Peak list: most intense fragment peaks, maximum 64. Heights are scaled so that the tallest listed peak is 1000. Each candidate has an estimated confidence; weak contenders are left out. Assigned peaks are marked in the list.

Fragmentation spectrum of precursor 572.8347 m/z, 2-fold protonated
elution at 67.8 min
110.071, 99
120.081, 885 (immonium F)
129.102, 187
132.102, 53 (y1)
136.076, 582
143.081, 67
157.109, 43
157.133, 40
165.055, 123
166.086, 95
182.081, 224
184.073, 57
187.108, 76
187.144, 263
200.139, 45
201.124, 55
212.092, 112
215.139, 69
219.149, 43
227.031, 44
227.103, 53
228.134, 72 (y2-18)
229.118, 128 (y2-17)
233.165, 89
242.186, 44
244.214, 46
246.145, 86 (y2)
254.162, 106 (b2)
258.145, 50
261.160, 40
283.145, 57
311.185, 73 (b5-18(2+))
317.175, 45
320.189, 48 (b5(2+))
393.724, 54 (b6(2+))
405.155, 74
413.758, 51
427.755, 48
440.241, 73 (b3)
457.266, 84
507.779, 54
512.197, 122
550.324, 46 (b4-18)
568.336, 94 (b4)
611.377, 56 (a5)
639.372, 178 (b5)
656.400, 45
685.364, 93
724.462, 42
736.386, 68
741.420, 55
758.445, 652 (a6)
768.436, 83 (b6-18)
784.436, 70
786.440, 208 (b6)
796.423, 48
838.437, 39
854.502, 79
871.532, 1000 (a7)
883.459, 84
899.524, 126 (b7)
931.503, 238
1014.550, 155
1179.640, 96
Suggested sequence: RPWKAFLNL
Match confidence: 0.99
Modified residues: none
Elemental formula: C56H85N15O11
Calculated monoisotopic mass: 1143.6553 Da
Error: -0.4 ppm
Matched intensity: 49%
Cleavages seen: 7 of 8
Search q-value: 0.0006
Protein's organism: Homo sapiens
Neutral mass: 1143.655 Da
Residues the ladder does not order: R1-P2

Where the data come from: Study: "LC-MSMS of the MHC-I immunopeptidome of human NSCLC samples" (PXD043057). Organism of origin: Homo sapiens. Recorded for this sample: material: lung tumor tissue; clinical group: non-small cell lung carcinoma; extract: MHC class I immunoprecipitation (W6/32), eluted peptides. The peptides were not produced by a protease digestion step. Measured on orbitrap.